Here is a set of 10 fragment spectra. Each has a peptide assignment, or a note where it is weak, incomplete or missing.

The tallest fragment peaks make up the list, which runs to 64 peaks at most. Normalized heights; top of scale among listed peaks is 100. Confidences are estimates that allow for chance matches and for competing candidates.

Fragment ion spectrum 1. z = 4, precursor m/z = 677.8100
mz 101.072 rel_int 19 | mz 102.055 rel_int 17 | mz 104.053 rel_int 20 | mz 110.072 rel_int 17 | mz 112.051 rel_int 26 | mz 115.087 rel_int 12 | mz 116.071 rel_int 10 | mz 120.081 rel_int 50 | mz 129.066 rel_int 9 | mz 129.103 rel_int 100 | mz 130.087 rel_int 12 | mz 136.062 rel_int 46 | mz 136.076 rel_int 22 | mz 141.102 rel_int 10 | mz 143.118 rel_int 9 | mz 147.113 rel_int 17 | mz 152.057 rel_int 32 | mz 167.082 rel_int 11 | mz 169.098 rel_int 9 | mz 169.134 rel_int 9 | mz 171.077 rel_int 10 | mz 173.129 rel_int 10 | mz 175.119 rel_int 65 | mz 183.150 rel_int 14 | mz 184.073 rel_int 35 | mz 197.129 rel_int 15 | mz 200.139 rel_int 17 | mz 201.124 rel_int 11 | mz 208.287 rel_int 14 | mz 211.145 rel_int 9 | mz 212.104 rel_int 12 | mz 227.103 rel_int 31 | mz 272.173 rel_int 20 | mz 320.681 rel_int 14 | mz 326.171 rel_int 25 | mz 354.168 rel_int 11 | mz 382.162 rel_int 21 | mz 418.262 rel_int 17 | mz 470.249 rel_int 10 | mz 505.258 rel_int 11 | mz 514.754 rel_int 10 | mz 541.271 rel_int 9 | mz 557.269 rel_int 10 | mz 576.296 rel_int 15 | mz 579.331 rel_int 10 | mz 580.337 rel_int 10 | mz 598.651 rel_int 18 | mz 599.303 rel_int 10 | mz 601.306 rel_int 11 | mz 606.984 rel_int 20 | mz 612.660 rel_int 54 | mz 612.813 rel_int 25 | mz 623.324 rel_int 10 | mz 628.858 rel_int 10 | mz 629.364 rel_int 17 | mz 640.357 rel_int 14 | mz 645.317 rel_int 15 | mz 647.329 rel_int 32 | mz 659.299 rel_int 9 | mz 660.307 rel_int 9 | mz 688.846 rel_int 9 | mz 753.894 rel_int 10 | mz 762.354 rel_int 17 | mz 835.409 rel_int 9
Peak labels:
y1 +R: 175.119
y5: 640.357
y5++: 320.681
y8++ +QME: 514.754
y10++ +PV: 612.813
b2 +AK: 200.139
y5-NH3: 623.324
y11-H3PO4++: 647.329
immonium Q: 101.072
immonium E: 102.055
immonium M: 104.053
Ranked matches:
  AKPEVMAGDTQSTS[+79.9663]PVQMEPPRDR at M+1 (low)

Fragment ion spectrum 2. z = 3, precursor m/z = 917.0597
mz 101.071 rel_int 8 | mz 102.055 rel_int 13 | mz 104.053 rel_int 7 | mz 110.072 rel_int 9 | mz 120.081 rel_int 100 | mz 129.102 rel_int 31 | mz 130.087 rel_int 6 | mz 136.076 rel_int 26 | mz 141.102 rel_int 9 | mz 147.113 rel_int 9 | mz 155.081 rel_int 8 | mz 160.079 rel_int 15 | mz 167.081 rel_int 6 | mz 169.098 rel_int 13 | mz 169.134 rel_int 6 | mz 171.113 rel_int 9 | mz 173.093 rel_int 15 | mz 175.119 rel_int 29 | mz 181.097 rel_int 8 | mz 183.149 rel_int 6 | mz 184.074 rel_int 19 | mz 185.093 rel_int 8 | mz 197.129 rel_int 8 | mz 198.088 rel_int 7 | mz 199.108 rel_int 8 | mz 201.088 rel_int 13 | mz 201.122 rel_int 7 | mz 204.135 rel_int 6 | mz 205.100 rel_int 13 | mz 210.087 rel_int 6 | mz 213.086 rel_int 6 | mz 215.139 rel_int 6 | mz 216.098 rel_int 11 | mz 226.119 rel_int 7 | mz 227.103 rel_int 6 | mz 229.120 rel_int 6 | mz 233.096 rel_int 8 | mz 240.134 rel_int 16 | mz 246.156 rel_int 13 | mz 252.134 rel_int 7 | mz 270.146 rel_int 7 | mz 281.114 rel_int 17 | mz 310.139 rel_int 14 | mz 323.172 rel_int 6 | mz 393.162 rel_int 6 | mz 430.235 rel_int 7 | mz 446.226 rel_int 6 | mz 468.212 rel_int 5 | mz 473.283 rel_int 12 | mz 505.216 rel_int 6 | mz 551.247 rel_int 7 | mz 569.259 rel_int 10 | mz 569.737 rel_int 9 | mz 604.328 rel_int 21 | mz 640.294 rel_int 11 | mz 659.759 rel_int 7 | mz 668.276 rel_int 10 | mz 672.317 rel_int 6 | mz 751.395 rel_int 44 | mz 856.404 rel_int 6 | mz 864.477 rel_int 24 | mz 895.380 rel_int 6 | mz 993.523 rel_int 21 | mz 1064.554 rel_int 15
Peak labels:
y1 +R: 175.119
y2 +A: 246.156
y4 +NI: 473.283
y5 +M: 604.328
y6 +F: 751.395
y7 +I: 864.477
y8 +E: 993.523
y9 +A: 1064.554
b2 +MT: 233.096
a2: 205.100
internal PPD: 310.139
internal FMN: 393.162
internal PPDSA: 468.212
internal PPDSAT: 569.259
immonium E: 102.055
immonium M: 104.053
immonium F: 120.081
Ranked matches:
  MTPPDSATAAS[+79.9663]DNENTAEIFMNIAR at M+2 (very low)
  MTPPDS[+79.9663]ATAASDNENTAEIFMNIAR at M+2 (very low)
  MTPPDSAT[+79.9663]AASDNENTAEIFMNIAR at M+2 (very low)
  MTPPDSATAASDNENT[+79.9663]AEIFMNIAR at M+2 (very low)
Localization is not certain.

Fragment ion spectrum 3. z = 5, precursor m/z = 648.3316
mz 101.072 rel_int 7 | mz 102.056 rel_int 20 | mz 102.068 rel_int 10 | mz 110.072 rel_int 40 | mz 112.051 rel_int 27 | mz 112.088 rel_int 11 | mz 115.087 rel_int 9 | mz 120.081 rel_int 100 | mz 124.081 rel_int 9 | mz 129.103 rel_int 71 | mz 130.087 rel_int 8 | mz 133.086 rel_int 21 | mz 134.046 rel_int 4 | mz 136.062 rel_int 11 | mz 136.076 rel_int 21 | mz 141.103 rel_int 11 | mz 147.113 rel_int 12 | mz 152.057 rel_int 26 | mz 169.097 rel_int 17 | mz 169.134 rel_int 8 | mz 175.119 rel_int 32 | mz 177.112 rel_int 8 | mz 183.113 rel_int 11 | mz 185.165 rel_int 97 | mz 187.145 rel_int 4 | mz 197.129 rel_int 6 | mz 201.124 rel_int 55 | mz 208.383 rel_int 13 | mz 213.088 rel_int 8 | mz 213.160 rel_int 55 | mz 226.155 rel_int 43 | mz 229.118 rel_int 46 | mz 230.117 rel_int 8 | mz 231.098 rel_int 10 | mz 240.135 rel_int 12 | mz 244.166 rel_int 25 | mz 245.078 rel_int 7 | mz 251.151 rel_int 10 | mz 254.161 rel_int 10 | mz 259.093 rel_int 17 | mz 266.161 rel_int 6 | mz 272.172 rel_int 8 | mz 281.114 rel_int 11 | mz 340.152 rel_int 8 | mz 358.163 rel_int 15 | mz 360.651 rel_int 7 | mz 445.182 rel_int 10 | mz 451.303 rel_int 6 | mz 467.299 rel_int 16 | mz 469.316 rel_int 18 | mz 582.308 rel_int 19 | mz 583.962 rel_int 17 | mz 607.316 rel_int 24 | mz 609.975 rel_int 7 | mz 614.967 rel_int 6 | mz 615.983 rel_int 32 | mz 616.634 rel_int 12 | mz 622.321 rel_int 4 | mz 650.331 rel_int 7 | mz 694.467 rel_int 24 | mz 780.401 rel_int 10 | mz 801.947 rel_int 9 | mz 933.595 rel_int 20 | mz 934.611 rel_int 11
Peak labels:
y1 +K: 147.113
y2 +P: 244.166
y4 +PK: 469.316
y6 +PK: 694.467
y9 +PAA: 933.595
y9++: 467.299
y11++ +ET[+79.9663]: 622.321
b2 +VL: 213.160
y1-H2O: 129.103
y1-NH3: 130.087
y2-H2O: 226.155
y4-H2O: 451.303
y16-H3PO4++: 801.947
a2: 185.165
internal PAA: 240.135
internal VEE-H2O: 340.152
internal VEE: 358.163
immonium E: 102.056
immonium H: 110.072
Ranked matches:
  VLVEEVEDEDLHKPVSSSET[+79.9663]PAAPKPKPK at M+2 (very low)
  VLVEEVEDEDLHKPVS[+79.9663]SSETPAAPKPKPK at M+2 (very low)
  VLVEEVEDEDLHKPVSS[+79.9663]SETPAAPKPKPK at M+2 (very low)
  VLVEEVEDEDLHKPVSSS[+79.9663]ETPAAPKPKPK at M+2 (very low)
Localization is not certain.
Taxon: Neurospora crassa

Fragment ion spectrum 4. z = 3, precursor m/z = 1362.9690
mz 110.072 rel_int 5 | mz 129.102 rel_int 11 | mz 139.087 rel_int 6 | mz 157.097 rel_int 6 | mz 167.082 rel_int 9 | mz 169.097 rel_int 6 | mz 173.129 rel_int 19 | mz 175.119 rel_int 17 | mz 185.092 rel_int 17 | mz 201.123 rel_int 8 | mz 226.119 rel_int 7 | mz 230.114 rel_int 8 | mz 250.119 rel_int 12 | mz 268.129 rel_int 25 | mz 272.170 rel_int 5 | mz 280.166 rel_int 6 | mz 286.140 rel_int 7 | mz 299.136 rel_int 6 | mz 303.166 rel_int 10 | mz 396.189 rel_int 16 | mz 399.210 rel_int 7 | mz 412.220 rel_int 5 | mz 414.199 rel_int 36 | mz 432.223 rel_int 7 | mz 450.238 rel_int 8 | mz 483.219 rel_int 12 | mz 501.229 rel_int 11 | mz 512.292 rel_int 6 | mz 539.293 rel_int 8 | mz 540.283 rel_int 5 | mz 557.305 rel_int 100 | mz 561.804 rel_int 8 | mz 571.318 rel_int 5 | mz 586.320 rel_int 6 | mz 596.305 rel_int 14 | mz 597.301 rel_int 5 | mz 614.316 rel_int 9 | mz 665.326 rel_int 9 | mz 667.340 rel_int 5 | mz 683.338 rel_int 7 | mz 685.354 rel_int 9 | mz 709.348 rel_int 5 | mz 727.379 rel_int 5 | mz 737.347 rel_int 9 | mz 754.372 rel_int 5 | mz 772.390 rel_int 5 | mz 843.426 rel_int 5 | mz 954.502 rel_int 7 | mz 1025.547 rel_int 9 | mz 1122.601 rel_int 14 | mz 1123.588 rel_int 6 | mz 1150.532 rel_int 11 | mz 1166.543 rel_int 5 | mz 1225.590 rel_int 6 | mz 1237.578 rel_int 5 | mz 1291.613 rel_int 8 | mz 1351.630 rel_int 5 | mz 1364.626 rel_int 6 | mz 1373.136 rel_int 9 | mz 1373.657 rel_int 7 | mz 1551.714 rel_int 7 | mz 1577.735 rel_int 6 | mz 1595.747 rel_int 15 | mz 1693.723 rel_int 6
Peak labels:
y1 +R: 175.119
y5: 557.305
y15: 1693.723
b2 +SL: 201.123
b6: 614.316
y5-H2O: 539.293
y5-NH3: 540.283
y7-H3PO4: 727.379
y12-H3PO4: 1225.590
y15-H3PO4: 1595.747
y22-H3PO4++: 1166.543
y27-H3PO4++: 1373.136
b3-H2O: 280.166
b6-H2O: 596.305
b7-H2O: 683.338
b28-NH3++: 1373.657
a2: 173.129
a6: 586.320
internal PGA: 226.119
internal ASA: 230.114
internal PST-H2O: 268.129
internal PST: 286.140
internal PSTQ: 414.199
internal PSTQS: 501.229
immonium H: 110.072
Ranked matches:
  SLPSTQSLASALSPGASTPGSWTAHPWSPESANTS[+79.9663]PPSTR at M+1 (low)
  SLPSTQSLASALSPGASTPGSWTAHPWSPESANT[+79.9663]SPPSTR at M+1 (very low)
Localization is not certain.

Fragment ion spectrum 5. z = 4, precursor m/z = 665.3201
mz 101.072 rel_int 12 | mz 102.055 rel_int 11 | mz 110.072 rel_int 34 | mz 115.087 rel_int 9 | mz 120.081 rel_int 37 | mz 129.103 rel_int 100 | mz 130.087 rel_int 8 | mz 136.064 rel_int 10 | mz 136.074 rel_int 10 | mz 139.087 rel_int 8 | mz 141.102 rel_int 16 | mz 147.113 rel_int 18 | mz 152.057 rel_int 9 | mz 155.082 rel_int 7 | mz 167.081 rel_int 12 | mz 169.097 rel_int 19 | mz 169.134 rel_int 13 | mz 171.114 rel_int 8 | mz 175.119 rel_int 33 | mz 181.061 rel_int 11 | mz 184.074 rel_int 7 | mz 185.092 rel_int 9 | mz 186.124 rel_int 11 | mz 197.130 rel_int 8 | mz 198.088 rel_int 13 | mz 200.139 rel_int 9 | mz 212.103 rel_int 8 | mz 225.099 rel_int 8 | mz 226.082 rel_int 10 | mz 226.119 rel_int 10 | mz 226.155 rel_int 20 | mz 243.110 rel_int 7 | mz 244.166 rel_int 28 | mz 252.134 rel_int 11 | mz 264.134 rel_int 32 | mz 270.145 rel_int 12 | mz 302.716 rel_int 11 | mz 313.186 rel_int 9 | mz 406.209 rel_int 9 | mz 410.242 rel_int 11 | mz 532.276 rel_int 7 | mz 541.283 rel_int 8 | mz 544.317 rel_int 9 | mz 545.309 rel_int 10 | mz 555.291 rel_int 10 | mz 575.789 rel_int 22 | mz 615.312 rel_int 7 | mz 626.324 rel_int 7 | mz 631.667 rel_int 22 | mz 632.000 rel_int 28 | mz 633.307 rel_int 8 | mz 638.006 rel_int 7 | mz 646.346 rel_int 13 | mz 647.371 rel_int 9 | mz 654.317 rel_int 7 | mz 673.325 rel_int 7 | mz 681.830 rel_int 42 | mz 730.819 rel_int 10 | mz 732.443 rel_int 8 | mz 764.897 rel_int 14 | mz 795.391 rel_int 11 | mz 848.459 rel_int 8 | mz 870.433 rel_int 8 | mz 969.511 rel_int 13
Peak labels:
y1 +R: 175.119
y10++: 541.283
y13++ +PDS[+79.9663]: 730.819
b7: 615.312
b10 +PSA: 870.433
b11 +V: 969.511
y10-H2O++: 532.276
y11-H3PO4++: 575.789
y12-H3PO4++: 633.307
y13-H3PO4++: 681.830
y15-H3PO4++: 795.391
immonium H: 110.072
Ranked matches:
  KSGASPSPSAVNIPDS[+79.9663]PRPGSSHSTR at M+2 (low)
  KSGASPSPSAVNIPDSPRPGSS[+79.9663]HSTR at M+2 (very low)
  KSGASPSPSAVNIPDSPRPGS[+79.9663]SHSTR at M+2 (very low)
  KSGASPSPSAVNIPDSPRPGSSHS[+79.9663]TR at M+2 (very low)
Localization is not certain.
Taxon: Neurospora crassa

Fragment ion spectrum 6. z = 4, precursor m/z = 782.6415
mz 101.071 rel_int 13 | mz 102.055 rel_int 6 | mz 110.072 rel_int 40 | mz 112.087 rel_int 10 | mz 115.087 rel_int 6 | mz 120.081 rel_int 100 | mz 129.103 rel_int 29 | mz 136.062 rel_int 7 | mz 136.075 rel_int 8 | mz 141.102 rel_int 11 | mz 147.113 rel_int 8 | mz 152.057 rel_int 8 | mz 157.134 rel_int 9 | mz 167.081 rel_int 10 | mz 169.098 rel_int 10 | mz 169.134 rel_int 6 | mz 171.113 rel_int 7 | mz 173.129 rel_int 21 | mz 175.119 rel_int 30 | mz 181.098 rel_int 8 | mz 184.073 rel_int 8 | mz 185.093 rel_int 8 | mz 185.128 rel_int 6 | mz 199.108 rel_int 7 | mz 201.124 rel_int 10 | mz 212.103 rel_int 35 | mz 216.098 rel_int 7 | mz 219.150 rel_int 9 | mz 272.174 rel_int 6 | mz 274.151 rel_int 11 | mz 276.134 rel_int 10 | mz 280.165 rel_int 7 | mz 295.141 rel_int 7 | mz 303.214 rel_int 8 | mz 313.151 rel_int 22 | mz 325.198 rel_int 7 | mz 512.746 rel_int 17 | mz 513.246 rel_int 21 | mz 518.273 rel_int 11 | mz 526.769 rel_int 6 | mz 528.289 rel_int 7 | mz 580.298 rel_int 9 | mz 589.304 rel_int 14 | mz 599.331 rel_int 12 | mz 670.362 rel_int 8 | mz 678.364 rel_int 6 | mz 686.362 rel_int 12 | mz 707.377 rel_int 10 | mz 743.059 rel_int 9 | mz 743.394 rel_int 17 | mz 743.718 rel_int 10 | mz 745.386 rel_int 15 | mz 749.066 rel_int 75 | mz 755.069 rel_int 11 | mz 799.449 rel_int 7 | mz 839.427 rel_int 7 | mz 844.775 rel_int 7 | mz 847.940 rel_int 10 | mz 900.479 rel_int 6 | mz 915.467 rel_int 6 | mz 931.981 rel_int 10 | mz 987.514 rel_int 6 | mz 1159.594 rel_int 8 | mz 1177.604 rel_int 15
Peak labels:
y1 +K: 147.113
y2 +R: 303.214
y6: 745.386
y10: 1177.604
y10++: 589.304
b2 +LA: 185.128
y1-H2O: 129.103
y10-H2O: 1159.594
y10-H2O++: 580.298
y15-H3PO4++: 847.940
y17-H3PO4++: 931.981
a2: 157.134
internal PNT-H2O: 295.141
internal PNT: 313.151
internal PPSLFQ: 670.362
immonium Q: 101.071
immonium E: 102.055
immonium H: 110.072
immonium R-NH3: 112.087
immonium F: 120.081
Ranked matches:
  LAPNTPPSLFQPAPSHIT[+79.9663]PPHTPTEDRK at M+1 (low)
  LAPNTPPSLFQPAPS[+79.9663]HITPPHTPTEDRK at M+1 (very low)
Localization is not certain.
Taxon: Neurospora crassa

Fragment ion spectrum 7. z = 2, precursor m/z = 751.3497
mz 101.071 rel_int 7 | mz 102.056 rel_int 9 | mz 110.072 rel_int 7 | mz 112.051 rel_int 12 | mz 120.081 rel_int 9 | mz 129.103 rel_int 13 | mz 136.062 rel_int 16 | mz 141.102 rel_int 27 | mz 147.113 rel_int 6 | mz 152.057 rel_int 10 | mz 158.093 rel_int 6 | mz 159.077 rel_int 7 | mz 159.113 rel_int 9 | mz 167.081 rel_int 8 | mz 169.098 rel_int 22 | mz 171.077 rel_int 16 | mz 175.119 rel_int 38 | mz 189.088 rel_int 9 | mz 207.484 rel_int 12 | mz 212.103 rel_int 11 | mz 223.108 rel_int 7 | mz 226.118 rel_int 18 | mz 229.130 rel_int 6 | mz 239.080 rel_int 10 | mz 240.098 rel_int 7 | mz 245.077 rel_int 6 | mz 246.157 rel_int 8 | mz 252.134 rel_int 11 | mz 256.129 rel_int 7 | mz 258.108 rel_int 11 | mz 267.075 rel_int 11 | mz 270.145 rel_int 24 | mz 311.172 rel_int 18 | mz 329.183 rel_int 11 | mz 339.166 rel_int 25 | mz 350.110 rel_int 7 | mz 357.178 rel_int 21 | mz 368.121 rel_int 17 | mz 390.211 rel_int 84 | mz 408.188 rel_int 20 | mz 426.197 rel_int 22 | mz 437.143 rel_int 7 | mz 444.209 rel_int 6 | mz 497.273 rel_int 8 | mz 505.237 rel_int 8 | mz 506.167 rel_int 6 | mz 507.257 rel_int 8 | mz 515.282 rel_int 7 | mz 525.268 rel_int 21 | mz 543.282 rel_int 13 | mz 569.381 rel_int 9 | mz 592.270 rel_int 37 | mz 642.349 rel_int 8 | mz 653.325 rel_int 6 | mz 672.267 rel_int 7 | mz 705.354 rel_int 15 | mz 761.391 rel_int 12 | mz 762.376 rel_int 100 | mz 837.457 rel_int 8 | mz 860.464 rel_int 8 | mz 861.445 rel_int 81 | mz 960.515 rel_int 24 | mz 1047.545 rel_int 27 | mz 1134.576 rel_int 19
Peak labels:
y1 +R: 175.119
y2 +A: 246.157
y4 +GS: 390.211
y5 +N[+0.9840]: 505.237
y6 +S: 592.270
y7 +L: 705.354
y8 +G: 762.376
y9 +V: 861.445
y10 +V: 960.515
y1-NH3: 158.093
y2-NH3: 229.130
b2-H2O: 169.098
b3-H2O: 270.145
b4-H2O: 357.178
b5-H3PO4: 444.209
b6-H3PO4: 543.282
b7-H3PO4: 642.349
a2: 159.113
internal SA: 159.077
internal TS-H2O: 171.077
internal TS: 189.088
internal S[+79.9663]V-CO: 239.080
internal S[+79.9663]V: 267.075
Ranked matches:
  SVTSS[+79.9663]VVGLSN[+0.9840]GSAR (moderate)

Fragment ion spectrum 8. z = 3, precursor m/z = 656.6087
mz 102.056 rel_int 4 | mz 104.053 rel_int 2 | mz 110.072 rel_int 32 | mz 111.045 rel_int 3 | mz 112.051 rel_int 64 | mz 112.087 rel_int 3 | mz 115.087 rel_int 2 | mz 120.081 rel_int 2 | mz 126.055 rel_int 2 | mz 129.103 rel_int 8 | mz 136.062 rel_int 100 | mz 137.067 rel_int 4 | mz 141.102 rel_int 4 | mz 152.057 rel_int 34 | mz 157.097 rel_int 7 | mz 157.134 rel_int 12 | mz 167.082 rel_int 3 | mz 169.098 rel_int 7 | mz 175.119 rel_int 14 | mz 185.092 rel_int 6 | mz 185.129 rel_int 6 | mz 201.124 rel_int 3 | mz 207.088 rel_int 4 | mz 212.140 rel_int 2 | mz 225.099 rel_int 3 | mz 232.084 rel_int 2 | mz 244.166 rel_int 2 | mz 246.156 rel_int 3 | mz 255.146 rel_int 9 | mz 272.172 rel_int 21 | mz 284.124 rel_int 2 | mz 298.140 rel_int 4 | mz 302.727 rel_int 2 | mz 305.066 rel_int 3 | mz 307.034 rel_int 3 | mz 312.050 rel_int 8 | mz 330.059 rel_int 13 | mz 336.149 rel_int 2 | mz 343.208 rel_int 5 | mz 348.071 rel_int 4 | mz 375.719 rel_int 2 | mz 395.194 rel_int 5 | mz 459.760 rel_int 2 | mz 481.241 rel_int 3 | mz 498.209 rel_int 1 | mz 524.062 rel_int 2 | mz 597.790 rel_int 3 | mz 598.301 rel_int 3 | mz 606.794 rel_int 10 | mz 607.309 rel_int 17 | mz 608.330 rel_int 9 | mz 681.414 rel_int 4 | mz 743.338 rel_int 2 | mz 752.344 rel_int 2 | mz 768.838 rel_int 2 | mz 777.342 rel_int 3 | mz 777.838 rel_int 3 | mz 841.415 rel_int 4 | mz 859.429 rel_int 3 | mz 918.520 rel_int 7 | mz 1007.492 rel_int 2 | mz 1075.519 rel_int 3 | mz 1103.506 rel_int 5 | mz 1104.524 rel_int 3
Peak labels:
y1 +R: 175.119
y2 +P: 272.172
y8: 859.429
b2 +SP: 185.092
y2-NH3: 255.146
y8-H2O: 841.415
b2-H2O: 167.082
a2: 157.097
immonium E: 102.056
immonium M: 104.053
immonium R-NH3: 112.087
Ranked matches:
  SPS[+79.9663]PPTSDQMASGDEKPR at M+1 (very low)
  S[+79.9663]PSPPTSDQMASGDEKPR at M+1 (very low)
Localization is not certain.

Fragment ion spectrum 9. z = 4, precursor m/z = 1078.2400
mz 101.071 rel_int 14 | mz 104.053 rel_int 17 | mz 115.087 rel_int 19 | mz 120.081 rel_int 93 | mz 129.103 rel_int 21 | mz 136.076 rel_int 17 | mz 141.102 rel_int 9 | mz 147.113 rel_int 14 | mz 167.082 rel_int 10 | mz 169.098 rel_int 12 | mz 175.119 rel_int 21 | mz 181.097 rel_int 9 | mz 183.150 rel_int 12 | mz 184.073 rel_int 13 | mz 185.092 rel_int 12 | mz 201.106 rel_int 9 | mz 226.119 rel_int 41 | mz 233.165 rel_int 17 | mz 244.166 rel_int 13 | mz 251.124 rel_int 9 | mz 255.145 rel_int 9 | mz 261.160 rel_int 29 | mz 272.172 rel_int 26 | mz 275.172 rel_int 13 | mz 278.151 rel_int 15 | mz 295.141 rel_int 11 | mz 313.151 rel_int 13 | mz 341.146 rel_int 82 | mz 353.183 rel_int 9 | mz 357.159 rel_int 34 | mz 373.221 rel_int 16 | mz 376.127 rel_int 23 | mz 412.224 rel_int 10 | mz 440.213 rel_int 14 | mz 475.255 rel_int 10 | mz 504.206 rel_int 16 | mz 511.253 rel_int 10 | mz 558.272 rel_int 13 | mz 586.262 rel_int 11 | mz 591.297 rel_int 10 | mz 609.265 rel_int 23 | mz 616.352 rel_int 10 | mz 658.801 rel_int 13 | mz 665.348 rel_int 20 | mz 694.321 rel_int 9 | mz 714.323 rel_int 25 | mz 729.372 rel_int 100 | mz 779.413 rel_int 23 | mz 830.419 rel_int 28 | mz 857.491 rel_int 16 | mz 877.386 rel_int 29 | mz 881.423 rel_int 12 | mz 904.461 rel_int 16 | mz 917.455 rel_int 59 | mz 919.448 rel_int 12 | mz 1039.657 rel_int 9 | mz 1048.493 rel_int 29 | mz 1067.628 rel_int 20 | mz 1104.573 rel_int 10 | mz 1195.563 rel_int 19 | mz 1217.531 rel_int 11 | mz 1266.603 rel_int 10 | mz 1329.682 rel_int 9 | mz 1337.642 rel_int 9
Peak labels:
y1 +K: 147.113
y3 +GA: 275.172
y5 +AE: 475.255
y9: 904.461
y11 +SL: 1104.573
y13 +PQ: 1329.682
y13++: 665.348
y17++: 881.423
y1-H2O: 129.103
y8-NH3: 830.419
immonium Q: 101.071
immonium M: 104.053
immonium F: 120.081
Ranked matches:
  TLITGS[+79.9663]QPLPS[+79.9663]PLNASFNQGSMFPS[+79.9663]PAPQSLGQMLAEGAK (very low)
  TLIT[+79.9663]GSQPLPS[+79.9663]PLNASFNQGSMFPS[+79.9663]PAPQSLGQMLAEGAK (very low)
  TLITGSQPLPS[+79.9663]PLNAS[+79.9663]FNQGSMFPS[+79.9663]PAPQSLGQMLAEGAK (very low)
Localization is not certain.

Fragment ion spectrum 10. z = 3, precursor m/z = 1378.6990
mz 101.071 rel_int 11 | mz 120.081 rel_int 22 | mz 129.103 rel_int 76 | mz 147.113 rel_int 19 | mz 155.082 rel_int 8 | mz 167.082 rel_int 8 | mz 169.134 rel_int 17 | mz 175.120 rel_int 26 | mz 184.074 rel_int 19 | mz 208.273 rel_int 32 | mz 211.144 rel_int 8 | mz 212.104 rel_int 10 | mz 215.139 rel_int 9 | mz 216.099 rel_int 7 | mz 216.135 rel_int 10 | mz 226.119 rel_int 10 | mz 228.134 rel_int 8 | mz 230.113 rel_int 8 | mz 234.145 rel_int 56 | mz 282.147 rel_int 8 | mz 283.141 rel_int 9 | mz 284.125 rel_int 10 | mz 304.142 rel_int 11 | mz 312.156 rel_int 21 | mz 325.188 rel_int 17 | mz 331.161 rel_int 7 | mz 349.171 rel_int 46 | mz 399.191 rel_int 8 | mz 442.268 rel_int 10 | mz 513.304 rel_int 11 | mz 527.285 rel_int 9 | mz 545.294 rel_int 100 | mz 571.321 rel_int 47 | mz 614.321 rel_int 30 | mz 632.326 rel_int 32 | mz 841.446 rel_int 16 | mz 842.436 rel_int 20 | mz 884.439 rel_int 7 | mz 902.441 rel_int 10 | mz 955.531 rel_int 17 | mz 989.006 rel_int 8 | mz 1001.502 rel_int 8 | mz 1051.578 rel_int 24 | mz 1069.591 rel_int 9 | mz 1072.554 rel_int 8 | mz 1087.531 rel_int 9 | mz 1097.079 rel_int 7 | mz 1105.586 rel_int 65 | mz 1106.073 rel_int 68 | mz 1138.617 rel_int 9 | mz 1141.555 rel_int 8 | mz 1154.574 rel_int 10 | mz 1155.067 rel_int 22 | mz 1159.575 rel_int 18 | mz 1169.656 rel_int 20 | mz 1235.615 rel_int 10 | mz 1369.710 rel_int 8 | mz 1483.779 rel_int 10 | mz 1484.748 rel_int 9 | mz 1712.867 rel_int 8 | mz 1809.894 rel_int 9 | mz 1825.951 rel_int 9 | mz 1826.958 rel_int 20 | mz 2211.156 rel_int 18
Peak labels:
y1 +K: 147.113
y2 +S: 234.145
y3 +D: 349.171
y5 +PV: 545.294
y22++: 1154.574
b4: 442.268
b5 +A: 513.304
b8 +TNN: 842.436
b9 +L: 955.531
b11 +TL: 1169.656
b14 +NEA: 1483.779
b16 +QT: 1712.867
b17 +L: 1825.951
b23++: 1235.615
y1-H2O: 129.103
y2-H2O: 216.135
y3-H2O: 331.161
y5-H2O: 527.285
y6-H3PO4: 614.321
y8-H3PO4: 841.446
y10-H3PO4: 1051.578
y11-H3PO4: 1138.617
y22-H3PO4++: 1105.586
internal LP: 211.144
internal QT-H2O: 212.104
internal LT: 215.139
internal TN: 216.099
internal NL: 228.134
internal QT: 230.113
internal PPS: 282.147
internal PVD: 312.156
internal PIN: 325.188
internal PVDS: 399.191
immonium Q: 101.071
y22++ isotope: 1155.067
b17 isotope: 1826.958
Ranked matches:
  KLEAATNNLTLNEAQTLPPSPHETGVVASPINIS[+79.9663]PVDSK at M+1 (low)
  KLEAATNNLTLNEAQTLPPSPHETGVVAS[+79.9663]PINISPVDSK at M+1 (low)
Localization is not certain.
Taxon: Neurospora crassa

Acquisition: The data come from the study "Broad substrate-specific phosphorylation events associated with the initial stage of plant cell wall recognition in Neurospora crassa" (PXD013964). The sample analysed here came from Neurospora crassa. Protease: trypsin. Which instrument? Q Exactive.